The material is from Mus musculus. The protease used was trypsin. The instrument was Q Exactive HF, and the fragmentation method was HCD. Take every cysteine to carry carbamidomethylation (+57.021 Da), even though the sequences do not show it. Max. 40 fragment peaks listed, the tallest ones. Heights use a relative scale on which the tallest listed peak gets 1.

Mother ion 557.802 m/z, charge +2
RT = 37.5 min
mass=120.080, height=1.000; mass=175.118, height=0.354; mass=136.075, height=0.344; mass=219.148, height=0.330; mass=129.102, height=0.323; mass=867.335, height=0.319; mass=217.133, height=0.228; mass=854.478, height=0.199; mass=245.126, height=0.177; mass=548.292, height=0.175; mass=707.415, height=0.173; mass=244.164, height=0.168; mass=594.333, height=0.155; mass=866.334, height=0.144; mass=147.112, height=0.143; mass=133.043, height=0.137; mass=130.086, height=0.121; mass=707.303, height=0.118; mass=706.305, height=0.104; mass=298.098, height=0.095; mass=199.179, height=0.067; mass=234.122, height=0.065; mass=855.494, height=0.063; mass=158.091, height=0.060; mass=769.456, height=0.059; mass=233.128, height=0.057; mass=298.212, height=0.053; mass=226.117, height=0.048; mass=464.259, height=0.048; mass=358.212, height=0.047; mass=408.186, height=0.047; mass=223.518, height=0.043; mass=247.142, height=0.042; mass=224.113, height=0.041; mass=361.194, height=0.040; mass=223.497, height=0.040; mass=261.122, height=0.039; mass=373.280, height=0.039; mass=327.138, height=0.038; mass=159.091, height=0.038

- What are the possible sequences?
  - YPFIVNHPK	very high, 99%

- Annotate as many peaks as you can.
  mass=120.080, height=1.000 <immonium F>; mass=175.118, height=0.354 <none>; mass=136.075, height=0.344 <immonium Y>; mass=219.148, height=0.330 <none>; mass=129.102, height=0.323 <y1-H2O>; mass=867.335, height=0.319 <none>; mass=217.133, height=0.228 <int. PF-CO>; mass=854.478, height=0.199 <y7>; mass=245.126, height=0.177 <int. PF>; mass=548.292, height=0.175 <none>; mass=707.415, height=0.173 <y6>; mass=244.164, height=0.168 <y2>; mass=594.333, height=0.155 <y5>; mass=866.334, height=0.144 <none>; mass=147.112, height=0.143 <y1>; mass=133.043, height=0.137 <none>; mass=130.086, height=0.121 <y1-NH3>; mass=707.303, height=0.118 <none>; mass=706.305, height=0.104 <none>; mass=298.098, height=0.095 <none>; mass=199.179, height=0.067 <none>; mass=234.122, height=0.065 <none>; mass=855.494, height=0.063 <none>; mass=158.091, height=0.060 <none>; mass=769.456, height=0.059 <none>; mass=233.128, height=0.057 <a2>; mass=298.212, height=0.053 <none>; mass=226.117, height=0.048 <none>; mass=464.259, height=0.048 <int. IVNH>; mass=358.212, height=0.047 <int. PFI>; mass=408.186, height=0.047 <b3>; mass=223.518, height=0.043 <none>; mass=247.142, height=0.042 <none>; mass=224.113, height=0.041 <none>; mass=361.194, height=0.040 <none>; mass=223.497, height=0.040 <none>; mass=261.122, height=0.039 <b2>; mass=373.280, height=0.039 <none>; mass=327.138, height=0.038 <none>; mass=159.091, height=0.038 <none>

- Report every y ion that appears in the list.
  y1, y2, y5, y6 and y7.

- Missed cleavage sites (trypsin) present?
  No missed cleavages.

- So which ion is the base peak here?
  The ion immonium F gives the peak at m/z 120.080; it corresponds to the immonium ion of phenylalanine.